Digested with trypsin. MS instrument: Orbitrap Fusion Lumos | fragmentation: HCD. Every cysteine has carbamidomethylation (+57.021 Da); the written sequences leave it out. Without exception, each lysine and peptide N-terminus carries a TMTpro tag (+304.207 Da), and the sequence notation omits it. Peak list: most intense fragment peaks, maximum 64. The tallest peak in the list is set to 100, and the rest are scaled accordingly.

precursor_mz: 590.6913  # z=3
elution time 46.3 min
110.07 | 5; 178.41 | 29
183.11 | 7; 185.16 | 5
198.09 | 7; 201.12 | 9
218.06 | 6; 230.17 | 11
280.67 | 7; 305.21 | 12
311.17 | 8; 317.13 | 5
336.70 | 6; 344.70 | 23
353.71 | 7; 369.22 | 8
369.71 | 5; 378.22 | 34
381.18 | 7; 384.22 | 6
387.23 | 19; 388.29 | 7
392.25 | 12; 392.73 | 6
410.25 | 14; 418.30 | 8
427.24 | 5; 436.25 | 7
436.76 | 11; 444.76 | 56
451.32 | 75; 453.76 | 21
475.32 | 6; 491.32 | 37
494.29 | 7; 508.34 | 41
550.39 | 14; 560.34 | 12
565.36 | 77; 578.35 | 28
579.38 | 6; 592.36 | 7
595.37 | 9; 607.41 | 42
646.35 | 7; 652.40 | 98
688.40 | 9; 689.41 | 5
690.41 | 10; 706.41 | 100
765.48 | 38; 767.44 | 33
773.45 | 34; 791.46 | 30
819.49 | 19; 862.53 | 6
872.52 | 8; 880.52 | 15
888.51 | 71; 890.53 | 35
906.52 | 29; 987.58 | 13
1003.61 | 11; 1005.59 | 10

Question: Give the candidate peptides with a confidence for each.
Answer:
1. SVSQISVLSGGK, very strong

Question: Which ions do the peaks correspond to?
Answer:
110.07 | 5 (?); 178.41 | 29 (?)
183.11 | 7 (internal IS-H2O); 185.16 | 5 (?)
198.09 | 7 (?); 201.12 | 9 (internal IS)
218.06 | 6 (?); 230.17 | 11 (?)
280.67 | 7 (?); 305.21 | 12 (cleaved tag)
311.17 | 8 (?); 317.13 | 5 (?)
336.70 | 6 (?); 344.70 | 23 (?)
353.71 | 7 (?); 369.22 | 8 (?)
369.71 | 5 (?); 378.22 | 34 (?)
381.18 | 7 (?); 384.22 | 6 (?)
387.23 | 19 (?); 388.29 | 7 (?)
392.25 | 12 (b1); 392.73 | 6 (?)
410.25 | 14 (?); 418.30 | 8 (?)
427.24 | 5 (?); 436.25 | 7 (?)
436.76 | 11 (?); 444.76 | 56 (?)
451.32 | 75 (y1); 453.76 | 21 (?)
475.32 | 6 (?); 491.32 | 37 (b2)
494.29 | 7 (?); 508.34 | 41 (y2)
550.39 | 14 (?); 560.34 | 12 (b3-H2O)
565.36 | 77 (y3); 578.35 | 28 (b3)
579.38 | 6 (?); 592.36 | 7 (?)
595.37 | 9 (?); 607.41 | 42 (?)
646.35 | 7 (?); 652.40 | 98 (y4)
688.40 | 9 (b4-H2O); 689.41 | 5 (?)
690.41 | 10 (?); 706.41 | 100 (b4)
765.48 | 38 (y5); 767.44 | 33 (?)
773.45 | 34 (?); 791.46 | 30 (?)
819.49 | 19 (b5); 862.53 | 6 (?)
872.52 | 8 (?); 880.52 | 15 (?)
888.51 | 71 (b6-H2O); 890.53 | 35 (?)
906.52 | 29 (b6); 987.58 | 13 (b7-H2O)
1003.61 | 11 (?); 1005.59 | 10 (b7)

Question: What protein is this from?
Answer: Actin-related protein 2/3 complex subunit 1B (ARPC1B, O15143), residues 328 to 339.